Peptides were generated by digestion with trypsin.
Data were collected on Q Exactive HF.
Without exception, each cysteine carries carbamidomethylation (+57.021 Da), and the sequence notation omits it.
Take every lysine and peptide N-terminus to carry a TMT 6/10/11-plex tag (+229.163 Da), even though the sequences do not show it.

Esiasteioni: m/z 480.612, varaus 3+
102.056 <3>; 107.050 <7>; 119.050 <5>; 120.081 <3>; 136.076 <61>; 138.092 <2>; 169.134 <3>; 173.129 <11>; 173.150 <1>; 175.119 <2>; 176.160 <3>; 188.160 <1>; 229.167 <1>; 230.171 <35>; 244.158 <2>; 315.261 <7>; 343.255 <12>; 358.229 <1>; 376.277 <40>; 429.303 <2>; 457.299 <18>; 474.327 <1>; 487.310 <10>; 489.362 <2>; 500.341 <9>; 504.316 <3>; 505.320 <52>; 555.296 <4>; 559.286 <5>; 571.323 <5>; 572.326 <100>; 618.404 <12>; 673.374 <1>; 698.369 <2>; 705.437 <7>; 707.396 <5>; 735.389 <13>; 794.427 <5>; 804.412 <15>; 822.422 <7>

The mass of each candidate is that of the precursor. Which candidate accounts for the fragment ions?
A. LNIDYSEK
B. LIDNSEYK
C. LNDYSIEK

The answer is C, LNDYSIEK. b and y ion matches: 4 for A, 2 for B and 9 for C.

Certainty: firm
Explained peaks: 102.06: imm E; 136.08: imm Y; 230.17: tag ion; 244.16: y2-H2O++; 315.26: a1; 343.26: b1; 376.28: y1; 429.30: a2; 457.30: b2; 487.31: y2-H2O; 505.32: y2; 555.30: b3-NH3; 572.33: b3; 618.40: y3; 705.44: y4; 707.40: a4; 735.39: b4; 794.43: a5; 804.41: b5-H2O; 822.42: b5